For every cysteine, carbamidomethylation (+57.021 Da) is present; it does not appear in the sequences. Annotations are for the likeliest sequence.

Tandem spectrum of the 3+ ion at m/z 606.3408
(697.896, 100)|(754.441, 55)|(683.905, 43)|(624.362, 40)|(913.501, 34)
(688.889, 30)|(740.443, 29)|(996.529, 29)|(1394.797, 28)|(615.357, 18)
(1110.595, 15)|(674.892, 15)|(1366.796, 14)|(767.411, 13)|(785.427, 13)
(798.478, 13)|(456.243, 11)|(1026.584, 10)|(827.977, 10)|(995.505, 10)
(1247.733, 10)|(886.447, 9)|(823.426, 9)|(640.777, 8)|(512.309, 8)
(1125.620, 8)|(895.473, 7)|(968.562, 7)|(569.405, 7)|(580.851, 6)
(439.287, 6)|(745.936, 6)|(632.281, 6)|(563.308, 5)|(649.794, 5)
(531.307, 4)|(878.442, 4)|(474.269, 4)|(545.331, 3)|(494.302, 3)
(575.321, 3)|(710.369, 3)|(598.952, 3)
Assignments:
494.30 → b5-H2O
512.31 → b5
545.33 → b10²⁺
580.85 → b11²⁺
615.36 → b12-H2O²⁺
624.36 → b12²⁺
688.89 → b13-H2O²⁺
697.90 → b13²⁺
710.37 → y13²⁺
745.94 → b14-NH3²⁺
754.44 → b14²⁺
823.43 → y8-H2O
827.98 → b15²⁺
1247.73 → b12
1366.80 → a13
1394.80 → b13
Best match: VGLKNPNRPIASFIFSG (confidence 0.99)
Elemental formula: C84H133N23O22 | Precursor error: +0.6 ppm | Intensity explained: 52% | Precursor neutral mass: 1816.001 Da | Specificity: one end was not made by the enzyme | Residues the ladder does not order: V1-K4, P6-I10, S16-G17

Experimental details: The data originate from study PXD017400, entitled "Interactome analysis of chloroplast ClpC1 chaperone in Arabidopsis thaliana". Organism of origin: Arabidopsis thaliana. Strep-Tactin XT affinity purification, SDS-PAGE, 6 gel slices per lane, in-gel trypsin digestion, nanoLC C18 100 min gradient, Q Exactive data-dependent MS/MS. Sample conditions: material: rosette leaf, StrepTactin affinity eluate. Digestion was done with trypsin. The experiment used Q Exactive as its mass spectrometer.